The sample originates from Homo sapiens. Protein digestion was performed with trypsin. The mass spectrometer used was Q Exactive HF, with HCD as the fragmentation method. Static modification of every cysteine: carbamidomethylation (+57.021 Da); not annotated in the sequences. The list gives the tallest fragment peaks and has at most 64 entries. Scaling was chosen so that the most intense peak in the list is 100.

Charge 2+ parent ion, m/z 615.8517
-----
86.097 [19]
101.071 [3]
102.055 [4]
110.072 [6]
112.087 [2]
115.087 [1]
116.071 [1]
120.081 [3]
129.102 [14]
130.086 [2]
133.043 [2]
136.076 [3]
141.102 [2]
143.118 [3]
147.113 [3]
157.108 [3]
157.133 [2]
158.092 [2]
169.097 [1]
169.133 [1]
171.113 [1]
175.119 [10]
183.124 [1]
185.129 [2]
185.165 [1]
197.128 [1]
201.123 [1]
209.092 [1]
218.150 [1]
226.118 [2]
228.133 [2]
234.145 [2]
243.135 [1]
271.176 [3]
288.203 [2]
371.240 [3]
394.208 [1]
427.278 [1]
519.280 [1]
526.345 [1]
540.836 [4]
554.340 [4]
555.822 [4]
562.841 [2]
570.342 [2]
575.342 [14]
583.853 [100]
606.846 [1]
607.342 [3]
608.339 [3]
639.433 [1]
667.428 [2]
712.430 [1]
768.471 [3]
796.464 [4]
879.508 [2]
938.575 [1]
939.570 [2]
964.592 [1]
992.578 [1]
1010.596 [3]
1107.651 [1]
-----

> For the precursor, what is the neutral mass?
M = (m/z − 1.00728) × 2 = 1229.689 Da.

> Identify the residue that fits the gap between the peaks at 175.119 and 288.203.
They sit 113.084 apart, and that matches leucine or isoleucine (L/I) (residue mass 113.084).

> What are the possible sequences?
RAAGVVLEM[Oxidation]IR (99%)

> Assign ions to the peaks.
583.85 = p-CH4SO++; 86.10 = imm(L/I); 175.12 = y1; 796.46 = b8; 102.06 = imm(E); 554.34 = b6; 371.24 = y3-CH4SO; 157.11 = y1-H2O; 1010.60 = y10-CH4SO; 271.18 = y2-NH3; 607.34 = p-NH3++; 768.47 = a8; 112.09 = imm(R-NH3); 158.09 = y1-NH3; 288.20 = y2; 667.43 = b7; 879.51 = b9-CH4SO; 606.85 = p-H2O++; 639.43 = a7; 526.35 = a6

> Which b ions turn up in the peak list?
b6, b7 and b8.

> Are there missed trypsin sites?
Cleavage did not occur after R1; the total is 1.